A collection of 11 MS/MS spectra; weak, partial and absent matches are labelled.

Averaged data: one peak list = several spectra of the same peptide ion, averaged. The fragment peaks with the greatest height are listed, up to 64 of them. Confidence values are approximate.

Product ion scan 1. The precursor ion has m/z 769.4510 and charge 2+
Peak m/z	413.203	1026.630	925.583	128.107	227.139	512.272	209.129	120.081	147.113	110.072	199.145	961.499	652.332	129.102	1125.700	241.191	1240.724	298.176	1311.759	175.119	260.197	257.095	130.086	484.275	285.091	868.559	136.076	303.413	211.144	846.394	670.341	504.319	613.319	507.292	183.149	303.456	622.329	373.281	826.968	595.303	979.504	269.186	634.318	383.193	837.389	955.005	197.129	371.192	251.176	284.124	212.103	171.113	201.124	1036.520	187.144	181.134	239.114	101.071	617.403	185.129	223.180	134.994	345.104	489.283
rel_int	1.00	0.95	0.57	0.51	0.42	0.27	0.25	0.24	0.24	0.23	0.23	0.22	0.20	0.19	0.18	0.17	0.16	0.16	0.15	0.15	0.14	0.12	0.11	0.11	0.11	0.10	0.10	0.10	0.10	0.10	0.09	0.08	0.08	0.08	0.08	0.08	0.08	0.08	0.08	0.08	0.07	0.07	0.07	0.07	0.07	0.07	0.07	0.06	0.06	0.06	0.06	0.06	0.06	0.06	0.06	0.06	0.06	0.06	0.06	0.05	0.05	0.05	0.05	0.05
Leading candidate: (+42.01)-LAADVTGVPTLLVAR, very high, 99%
Monoisotopic mass: 1536.8875 Da; Intensity explained: 59%
Matched peaks:
| m/z | ion |
|---|---|
| 175.12 | y1 +R |
| 868.56 | y8 |
| 925.58 | y9 +G |
| 1026.63 | y10 +T |
| 1125.70 | y11 +V |
| 1240.72 | y12 +D |
| 1311.76 | y13 +A |
| 227.14 | b2 +(+42.01)-LA |
| 298.18 | b3 +A |
| 413.20 | b4 +D |
| 512.27 | b5 +V |
| 613.32 | b6 +T |
| 670.34 | b7 +G |
| 209.13 | b2-18 |
| 595.30 | b6-18 |
| 652.33 | b7-18 |
| 128.11 | a1 |
| 199.15 | a2 |
| 484.28 | a5 |
| 171.11 | int. VA |
| 197.13 | int. VP |
| 201.12 | int. VT |

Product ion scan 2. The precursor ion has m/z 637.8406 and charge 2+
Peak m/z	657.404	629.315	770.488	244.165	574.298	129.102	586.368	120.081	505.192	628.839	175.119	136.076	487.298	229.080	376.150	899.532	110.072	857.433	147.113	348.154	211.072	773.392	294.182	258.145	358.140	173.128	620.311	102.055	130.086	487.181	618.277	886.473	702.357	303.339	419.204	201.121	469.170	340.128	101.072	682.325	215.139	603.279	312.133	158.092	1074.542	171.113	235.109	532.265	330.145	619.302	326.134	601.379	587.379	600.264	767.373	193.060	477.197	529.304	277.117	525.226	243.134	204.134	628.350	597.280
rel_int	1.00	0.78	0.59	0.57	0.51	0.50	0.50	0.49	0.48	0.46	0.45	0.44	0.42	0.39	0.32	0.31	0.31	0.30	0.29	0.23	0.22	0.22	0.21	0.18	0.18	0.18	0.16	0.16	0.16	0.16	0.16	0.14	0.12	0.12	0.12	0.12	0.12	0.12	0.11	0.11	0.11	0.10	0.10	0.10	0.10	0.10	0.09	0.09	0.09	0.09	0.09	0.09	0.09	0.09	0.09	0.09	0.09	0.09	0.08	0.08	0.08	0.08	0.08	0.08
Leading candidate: (+42.01)-EGFELAVSRPK, very high, 99%
Monoisotopic mass: 1273.6667 Da; Intensity explained: 58%
Matched peaks:
| m/z | ion |
|---|---|
| 147.11 | y1 +K |
| 244.17 | y2 +P |
| 487.30 | y4 +SR |
| 586.37 | y5 +V |
| 657.40 | y6 +A |
| 770.49 | y7 +L |
| 899.53 | y8 +E |
| 229.08 | b2 +(+42.01)-EG |
| 376.15 | b3 +F |
| 505.19 | b4 +E |
| 618.28 | b5 +L |
| 129.10 | y1-18 |
| 130.09 | y1-17 |
| 211.07 | b2-18 |
| 358.14 | b3-18 |
| 487.18 | b4-18 |
| 600.26 | b5-18 |
| 348.15 | a3 |
| 477.20 | a4 |
| 628.84 | precursor-18^2 |
| 171.11 | int. AV |
| 215.14 | int. EL-28 |
| 243.13 | int. EL |
| 258.15 | int. AVS |
| 277.12 | int. FE |
| 102.06 | Imm-E |
| 120.08 | Imm-F |
| 587.38 | y5 M+1 |

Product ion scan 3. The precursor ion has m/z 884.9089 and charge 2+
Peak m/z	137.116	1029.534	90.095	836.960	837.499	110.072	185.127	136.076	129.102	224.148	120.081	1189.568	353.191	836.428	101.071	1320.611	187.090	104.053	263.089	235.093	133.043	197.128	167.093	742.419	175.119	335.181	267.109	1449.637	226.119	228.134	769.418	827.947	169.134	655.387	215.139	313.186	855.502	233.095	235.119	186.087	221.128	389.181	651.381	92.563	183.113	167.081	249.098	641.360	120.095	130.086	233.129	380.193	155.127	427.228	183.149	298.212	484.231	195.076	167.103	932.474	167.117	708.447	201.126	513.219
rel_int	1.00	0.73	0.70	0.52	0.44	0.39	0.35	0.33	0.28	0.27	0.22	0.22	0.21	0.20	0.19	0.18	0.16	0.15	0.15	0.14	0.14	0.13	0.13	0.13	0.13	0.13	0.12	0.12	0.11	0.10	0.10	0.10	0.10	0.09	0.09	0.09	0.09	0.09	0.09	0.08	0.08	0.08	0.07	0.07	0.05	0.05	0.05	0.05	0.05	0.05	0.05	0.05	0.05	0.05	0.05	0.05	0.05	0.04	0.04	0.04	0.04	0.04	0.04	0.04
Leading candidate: SKEM(+57.02)C(+57.02)PYQTLNQR(+57.02), low, 60%
Matched peaks:
| m/z | ion |
|---|---|
| 101.07 | Imm-Q |
| 104.05 | Imm-M |
| 133.04 | Imm-C(cam) |
| 136.08 | Imm-Y |

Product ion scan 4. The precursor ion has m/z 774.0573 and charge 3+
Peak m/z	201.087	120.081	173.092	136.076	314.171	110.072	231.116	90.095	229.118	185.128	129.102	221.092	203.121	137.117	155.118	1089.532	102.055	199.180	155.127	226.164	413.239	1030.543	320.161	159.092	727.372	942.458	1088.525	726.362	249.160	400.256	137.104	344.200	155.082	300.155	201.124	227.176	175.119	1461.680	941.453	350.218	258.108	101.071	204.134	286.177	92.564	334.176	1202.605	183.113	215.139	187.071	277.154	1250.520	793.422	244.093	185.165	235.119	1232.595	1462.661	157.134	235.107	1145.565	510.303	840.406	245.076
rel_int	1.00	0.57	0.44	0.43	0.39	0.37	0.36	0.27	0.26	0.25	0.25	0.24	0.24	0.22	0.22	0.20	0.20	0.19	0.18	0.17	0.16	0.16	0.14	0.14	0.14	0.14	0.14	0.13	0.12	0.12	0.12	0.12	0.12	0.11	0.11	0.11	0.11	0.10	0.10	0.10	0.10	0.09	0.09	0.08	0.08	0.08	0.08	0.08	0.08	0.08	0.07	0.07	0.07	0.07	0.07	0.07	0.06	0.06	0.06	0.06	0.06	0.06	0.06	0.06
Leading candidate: AELLYGVIDNSDFYR(+10.01)NDVAK(+8.01), high, 90%
Monoisotopic mass: 2319.1502 Da; Intensity explained: 41%
Matched peaks:
| m/z | ion |
|---|---|
| 155.13 | y1 +K(+8.01) |
| 226.16 | y2 +A |
| 1030.54 | y8 |
| 1145.57 | y9 +D |
| 1232.60 | y10 +S |
| 1461.68 | y12 +DN |
| 201.09 | b2 +AE |
| 314.17 | b3 +L |
| 137.12 | y1-18 |
| 173.09 | a2 |
| 286.18 | a3 |
| 320.16 | int. YGV |
| 334.18 | int. LYG |
| 102.06 | Imm-E |
| 120.08 | Imm-F |
| 136.08 | Imm-Y |
| 1462.66 | y12 M+1 |

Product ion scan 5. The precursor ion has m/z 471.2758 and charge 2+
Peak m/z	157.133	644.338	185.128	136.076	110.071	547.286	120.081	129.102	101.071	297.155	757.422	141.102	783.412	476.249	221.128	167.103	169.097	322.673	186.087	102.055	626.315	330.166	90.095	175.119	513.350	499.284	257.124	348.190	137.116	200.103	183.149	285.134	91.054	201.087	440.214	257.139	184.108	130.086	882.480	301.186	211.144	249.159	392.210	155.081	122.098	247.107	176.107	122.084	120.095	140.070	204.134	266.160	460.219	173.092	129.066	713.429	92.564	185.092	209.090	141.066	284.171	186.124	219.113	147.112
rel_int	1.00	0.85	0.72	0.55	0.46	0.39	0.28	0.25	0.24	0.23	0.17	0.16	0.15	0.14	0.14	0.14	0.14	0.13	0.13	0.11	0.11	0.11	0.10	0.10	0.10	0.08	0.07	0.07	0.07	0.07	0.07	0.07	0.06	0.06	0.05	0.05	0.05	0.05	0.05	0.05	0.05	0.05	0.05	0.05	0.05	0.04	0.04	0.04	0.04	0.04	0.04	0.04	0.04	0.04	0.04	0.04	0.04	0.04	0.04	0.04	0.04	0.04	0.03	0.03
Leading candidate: AILPAQYR(+10.01), very high, 99%
Monoisotopic mass: 940.5370 Da; Intensity explained: 57%
Matched peaks:
| m/z | ion |
|---|---|
| 348.19 | y2 +YR(+10.01) |
| 476.25 | y3 +Q |
| 547.29 | y4 +A |
| 644.34 | y5 +P |
| 322.67 | y5^2 |
| 185.13 | b2 +AI |
| 757.42 | b7 |
| 157.13 | a2 |
| 141.10 | int. PA-28 |
| 169.10 | int. PA |
| 183.15 | int. LP-28 |
| 200.10 | int. AQ |
| 211.14 | int. LP |
| 297.16 | int. PAQ |
| 460.22 | int. PAQY |
| 101.07 | Imm-Q |
| 136.08 | Imm-Y |

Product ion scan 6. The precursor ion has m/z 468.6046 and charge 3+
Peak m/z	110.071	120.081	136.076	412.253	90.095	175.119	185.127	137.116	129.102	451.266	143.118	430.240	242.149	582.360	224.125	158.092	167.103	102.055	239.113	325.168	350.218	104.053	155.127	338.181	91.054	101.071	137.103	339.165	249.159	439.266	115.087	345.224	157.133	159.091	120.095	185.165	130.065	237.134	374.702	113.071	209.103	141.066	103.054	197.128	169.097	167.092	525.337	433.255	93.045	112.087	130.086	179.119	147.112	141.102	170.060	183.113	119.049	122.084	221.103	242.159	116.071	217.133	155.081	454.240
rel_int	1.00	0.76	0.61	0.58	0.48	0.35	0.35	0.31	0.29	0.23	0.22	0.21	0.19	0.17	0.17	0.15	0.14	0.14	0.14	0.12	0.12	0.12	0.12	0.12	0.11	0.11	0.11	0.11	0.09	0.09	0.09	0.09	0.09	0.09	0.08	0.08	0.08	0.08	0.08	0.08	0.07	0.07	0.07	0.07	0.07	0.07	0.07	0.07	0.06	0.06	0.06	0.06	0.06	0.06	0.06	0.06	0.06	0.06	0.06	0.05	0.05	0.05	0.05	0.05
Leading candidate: LVHTLNGSGLAVGR(+10.01), very high, 99%
Monoisotopic mass: 1402.7920 Da; Intensity explained: 30%
Matched peaks:
| m/z | ion |
|---|---|
| 185.13 | y1 +R(+10.01) |
| 242.15 | y2 +G |
| 412.25 | y4 +AV |
| 525.34 | y5 +L |
| 582.36 | y6 +G |
| 350.22 | b3 +LVH |
| 451.27 | b4 +T |
| 433.26 | b4-18 |
| 217.13 | b4-18^2 |
| 185.17 | a2 |
| 338.18 | int. VHT |
| 110.07 | Imm-H |

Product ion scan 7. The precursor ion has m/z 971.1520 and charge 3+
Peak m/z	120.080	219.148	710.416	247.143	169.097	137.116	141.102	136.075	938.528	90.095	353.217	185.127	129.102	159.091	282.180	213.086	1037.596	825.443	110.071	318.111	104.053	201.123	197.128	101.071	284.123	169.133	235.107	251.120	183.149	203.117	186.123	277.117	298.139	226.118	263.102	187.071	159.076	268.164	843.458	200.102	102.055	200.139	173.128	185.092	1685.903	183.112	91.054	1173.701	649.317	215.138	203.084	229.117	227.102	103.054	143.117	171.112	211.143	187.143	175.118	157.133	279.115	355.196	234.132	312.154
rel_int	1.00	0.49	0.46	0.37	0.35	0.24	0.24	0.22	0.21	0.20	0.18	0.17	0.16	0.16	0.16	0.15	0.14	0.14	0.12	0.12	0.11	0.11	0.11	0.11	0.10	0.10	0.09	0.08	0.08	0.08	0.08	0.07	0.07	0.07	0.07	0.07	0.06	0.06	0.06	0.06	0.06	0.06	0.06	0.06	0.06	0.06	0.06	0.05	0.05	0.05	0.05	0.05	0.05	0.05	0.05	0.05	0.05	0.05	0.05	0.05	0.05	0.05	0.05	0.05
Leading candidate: VFMADFEDSLAPDWNK(+8.01)VIDGQINLR(+10.01), high, 90%
Monoisotopic mass: 2910.4341 Da; Intensity explained: 69%
Matched peaks:
| m/z | ion |
|---|---|
| 185.13 | y1 +R(+10.01) |
| 710.42 | y6 |
| 825.44 | y7 +D |
| 938.53 | y8 +I |
| 1037.60 | y9 +V |
| 1173.70 | y10 +K(+8.01) |
| 1685.90 | y14 |
| 843.46 | y14^2 |
| 247.14 | b2 +VF |
| 219.15 | a2 |
| 141.10 | int. AP-28 |
| 159.08 | int. AD-28 |
| 169.10 | int. AP |
| 173.13 | int. SL-28 |
| 183.11 | int. SL-18 |
| 185.09 | int. PD-28 |
| 187.07 | int. AD |
| 201.12 | int. SL |
| 203.08 | int. MA |
| 213.09 | int. PD |
| 229.12 | int. ID |
| 235.11 | int. DF-28 |
| 251.12 | int. FM-28 |
| 263.10 | int. DF |
| 277.12 | int. FE |
| 279.12 | int. FM |
| 282.18 | int. LAP |
| 284.12 | int. APD |
| 318.11 | int. MAD |
| 649.32 | int. PDWNK(+8.01) |
| 101.07 | Imm-Q |
| 102.06 | Imm-E |
| 104.05 | Imm-M |
| 120.08 | Imm-F |
| 159.09 | Imm-W |

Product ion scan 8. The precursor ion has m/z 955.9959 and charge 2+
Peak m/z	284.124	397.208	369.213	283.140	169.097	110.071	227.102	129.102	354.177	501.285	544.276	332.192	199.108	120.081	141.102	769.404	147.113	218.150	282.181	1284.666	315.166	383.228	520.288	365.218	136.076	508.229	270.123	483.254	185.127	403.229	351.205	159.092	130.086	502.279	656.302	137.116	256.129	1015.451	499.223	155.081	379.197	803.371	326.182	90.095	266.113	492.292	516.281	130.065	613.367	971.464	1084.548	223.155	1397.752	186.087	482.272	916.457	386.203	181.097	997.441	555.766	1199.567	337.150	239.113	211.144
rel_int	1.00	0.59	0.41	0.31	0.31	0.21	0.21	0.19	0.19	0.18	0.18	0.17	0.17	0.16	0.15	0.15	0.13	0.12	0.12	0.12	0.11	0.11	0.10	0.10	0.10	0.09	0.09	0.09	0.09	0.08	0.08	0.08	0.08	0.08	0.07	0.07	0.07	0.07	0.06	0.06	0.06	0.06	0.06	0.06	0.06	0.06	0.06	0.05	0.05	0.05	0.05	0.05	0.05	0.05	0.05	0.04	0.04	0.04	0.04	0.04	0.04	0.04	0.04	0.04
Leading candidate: AGFTHISILSDALSEPSR(+10.01), high, 90%
Monoisotopic mass: 1909.9773 Da; Intensity explained: 17%
Matched peaks:
| m/z | ion |
|---|---|
| 185.13 | y1 +R(+10.01) |
| 369.21 | y3 +PS |
| 769.40 | y7 |
| 971.46 | y9 +SD |
| 1084.55 | y10 +L |
| 1284.67 | y12 +SI |
| 1397.75 | y13 +I |
| 351.21 | y3-18 |
| 110.07 | Imm-H |
| 120.08 | Imm-F |

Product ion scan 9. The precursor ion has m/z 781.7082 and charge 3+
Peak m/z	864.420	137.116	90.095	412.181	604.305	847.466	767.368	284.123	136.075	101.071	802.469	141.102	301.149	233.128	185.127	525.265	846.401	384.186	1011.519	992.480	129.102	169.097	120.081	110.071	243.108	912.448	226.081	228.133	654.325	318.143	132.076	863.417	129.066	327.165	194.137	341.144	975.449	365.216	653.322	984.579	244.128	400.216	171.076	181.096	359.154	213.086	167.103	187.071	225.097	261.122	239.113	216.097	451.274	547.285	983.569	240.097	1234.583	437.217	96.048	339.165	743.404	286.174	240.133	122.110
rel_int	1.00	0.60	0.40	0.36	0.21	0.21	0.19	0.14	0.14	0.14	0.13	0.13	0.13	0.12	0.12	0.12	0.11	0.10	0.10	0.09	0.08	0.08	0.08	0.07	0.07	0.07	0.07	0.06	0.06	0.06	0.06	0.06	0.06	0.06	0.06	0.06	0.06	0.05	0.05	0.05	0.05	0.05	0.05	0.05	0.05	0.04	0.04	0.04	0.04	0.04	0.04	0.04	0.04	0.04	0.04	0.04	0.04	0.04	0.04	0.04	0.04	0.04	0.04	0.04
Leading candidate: GK(+0.98)GTVSTESGVLN(+0.98)Q(+0.98)QPYGFNTR, very low, 15% or GK(+0.98)GTVSTESGVLN(+0.98)QQ(+0.98)PYGFNTR, very low, 15% or GK(+0.98)GTVSTESGVLNQ(+0.98)Q(+0.98)PYGFNTR, very low, 10%
The fragments leave the site open.
Matched peaks, assuming the first:
| m/z | ion |
|---|---|
| 244.13 | b3 +GK(+0.98)G |
| 169.10 | b2-18 |
| 327.17 | b4-18 |
| 101.07 | Imm-Q |
| 120.08 | Imm-F |
| 136.08 | Imm-Y |

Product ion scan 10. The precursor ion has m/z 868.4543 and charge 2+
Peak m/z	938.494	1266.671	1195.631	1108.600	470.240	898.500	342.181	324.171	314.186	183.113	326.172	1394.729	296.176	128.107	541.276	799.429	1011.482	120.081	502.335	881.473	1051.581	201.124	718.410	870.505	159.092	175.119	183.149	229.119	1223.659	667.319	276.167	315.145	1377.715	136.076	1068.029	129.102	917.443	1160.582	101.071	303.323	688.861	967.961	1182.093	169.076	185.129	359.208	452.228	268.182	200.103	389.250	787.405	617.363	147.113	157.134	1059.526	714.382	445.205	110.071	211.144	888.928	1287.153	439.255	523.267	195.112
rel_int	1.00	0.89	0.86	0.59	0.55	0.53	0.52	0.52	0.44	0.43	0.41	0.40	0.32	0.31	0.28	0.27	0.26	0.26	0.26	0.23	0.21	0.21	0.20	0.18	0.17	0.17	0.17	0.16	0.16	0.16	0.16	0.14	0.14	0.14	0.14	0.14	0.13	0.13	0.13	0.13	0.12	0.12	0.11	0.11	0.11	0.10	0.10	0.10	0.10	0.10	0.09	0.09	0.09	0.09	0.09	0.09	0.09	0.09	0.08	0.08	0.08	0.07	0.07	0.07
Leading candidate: (+42.01)-LWQASGLGYTDLITR, very high, 99%
Monoisotopic mass: 1734.8941 Da; Intensity explained: 63%
Matched peaks:
| m/z | ion |
|---|---|
| 175.12 | y1 +R |
| 276.17 | y2 +T |
| 389.25 | y3 +I |
| 502.34 | y4 +L |
| 617.36 | y5 +D |
| 718.41 | y6 +T |
| 881.47 | y7 +Y |
| 938.49 | y8 +G |
| 1051.58 | y9 +L |
| 1108.60 | y10 +G |
| 1195.63 | y11 +S |
| 1266.67 | y12 +A |
| 1394.73 | y13 +Q |
| 342.18 | b2 +(+42.01)-LW |
| 470.24 | b3 +Q |
| 541.28 | b4 +A |
| 688.86 | y13-18^2 |
| 324.17 | b2-18 |
| 452.23 | b3-18 |
| 523.27 | b4-18 |
| 667.32 | b6-18 |
| 128.11 | a1 |
| 314.19 | a2 |
| 200.10 | int. QA |
| 201.12 | int. DL-28 |
| 229.12 | int. DL |
| 315.15 | int. WQ |
| 101.07 | Imm-Q |
| 136.08 | Imm-Y |
| 159.09 | Imm-W |

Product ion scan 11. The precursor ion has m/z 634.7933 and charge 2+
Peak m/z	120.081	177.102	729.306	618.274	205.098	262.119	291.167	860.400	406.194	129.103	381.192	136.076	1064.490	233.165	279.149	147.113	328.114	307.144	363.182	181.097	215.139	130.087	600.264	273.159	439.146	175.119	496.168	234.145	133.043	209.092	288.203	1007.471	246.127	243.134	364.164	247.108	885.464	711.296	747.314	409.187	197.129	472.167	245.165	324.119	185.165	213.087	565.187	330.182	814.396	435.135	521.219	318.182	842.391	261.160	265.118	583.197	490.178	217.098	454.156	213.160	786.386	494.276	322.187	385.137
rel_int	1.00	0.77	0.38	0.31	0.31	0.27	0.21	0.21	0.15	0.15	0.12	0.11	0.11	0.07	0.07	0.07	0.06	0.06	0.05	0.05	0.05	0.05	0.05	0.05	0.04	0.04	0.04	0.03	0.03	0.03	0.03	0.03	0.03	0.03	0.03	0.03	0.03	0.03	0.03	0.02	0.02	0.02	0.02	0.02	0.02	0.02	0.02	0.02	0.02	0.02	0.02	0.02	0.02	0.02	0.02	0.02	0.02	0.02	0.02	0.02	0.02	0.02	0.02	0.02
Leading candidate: GFGFIT(+27.99)PDDGSK, very high, 99%
Monoisotopic mass: 1267.5721 Da; Intensity explained: 82%
Matched peaks:
| m/z | ion |
|---|---|
| 147.11 | y1 +K |
| 234.15 | y2 +S |
| 291.17 | y3 +G |
| 406.19 | y4 +D |
| 521.22 | y5 +D |
| 618.27 | y6 +P |
| 747.31 | y7 +T(+27.99) |
| 860.40 | y8 +I |
| 1007.47 | y9 +F |
| 1064.49 | y10 +G |
| 205.10 | b2 +GF |
| 262.12 | b3 +G |
| 409.19 | b4 +F |
| 129.10 | y1-18 |
| 130.09 | y1-17 |
| 273.16 | y3-18 |
| 600.26 | y6-18 |
| 729.31 | y7-18 |
| 842.39 | y8-18 |
| 177.10 | a2 |
| 381.19 | a4 |
| 213.09 | int. PD |
| 215.14 | int. IT(+27.99)-28 |
| 233.17 | int. FI-28 |
| 243.13 | int. IT(+27.99) |
| 261.16 | int. FI |
| 318.18 | int. GFI |
| 328.11 | int. PDD |
| 385.14 | int. PDDG |
| 472.17 | int. PDDGS |
| 120.08 | Imm-F |

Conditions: Source species: Escherichia coli. The technique used to fragment the peptides was HCD.